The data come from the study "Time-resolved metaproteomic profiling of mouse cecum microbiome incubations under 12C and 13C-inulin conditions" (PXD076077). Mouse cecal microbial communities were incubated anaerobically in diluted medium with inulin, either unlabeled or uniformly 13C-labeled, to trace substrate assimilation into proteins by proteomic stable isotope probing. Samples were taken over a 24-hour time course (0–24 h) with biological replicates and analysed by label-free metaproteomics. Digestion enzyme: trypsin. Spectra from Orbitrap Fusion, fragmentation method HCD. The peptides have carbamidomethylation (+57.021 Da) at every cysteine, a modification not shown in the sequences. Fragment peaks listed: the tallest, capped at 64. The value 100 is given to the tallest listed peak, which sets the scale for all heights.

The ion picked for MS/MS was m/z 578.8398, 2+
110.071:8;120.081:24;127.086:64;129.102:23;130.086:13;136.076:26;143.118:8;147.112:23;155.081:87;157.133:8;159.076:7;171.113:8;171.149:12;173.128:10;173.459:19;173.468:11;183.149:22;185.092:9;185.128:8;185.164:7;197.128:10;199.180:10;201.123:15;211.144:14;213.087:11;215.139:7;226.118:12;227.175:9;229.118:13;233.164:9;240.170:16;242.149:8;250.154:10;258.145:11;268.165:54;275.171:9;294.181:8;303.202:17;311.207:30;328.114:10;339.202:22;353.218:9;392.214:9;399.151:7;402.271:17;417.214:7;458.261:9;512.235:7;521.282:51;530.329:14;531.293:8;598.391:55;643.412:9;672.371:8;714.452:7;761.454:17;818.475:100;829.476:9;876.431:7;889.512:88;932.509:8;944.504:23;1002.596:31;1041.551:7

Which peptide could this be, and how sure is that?
GPLAGYPVVGVK (secure, 99%)

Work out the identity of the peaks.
{"147.112": "y1", "303.202": "y3", "402.271": "y4", "598.391": "y6", "761.454": "y7", "818.475": "y8", "889.512": "y9", "1002.596": "y10", "155.081": "b2", "268.165": "b3", "339.202": "b4", "129.102": "y1-H2O", "130.086": "y1-NH3", "250.154": "b3-H2O", "127.086": "a2", "240.170": "a3", "311.207": "a4", "157.133": "internal LA-CO", "183.149": "internal PL-CO", "185.128": "internal LA", "197.128": "internal PV", "211.144": "internal PL", "242.149": "internal LAG", "353.218": "internal PVVG", "417.214": "internal GYPV", "136.076": "imm. Y"}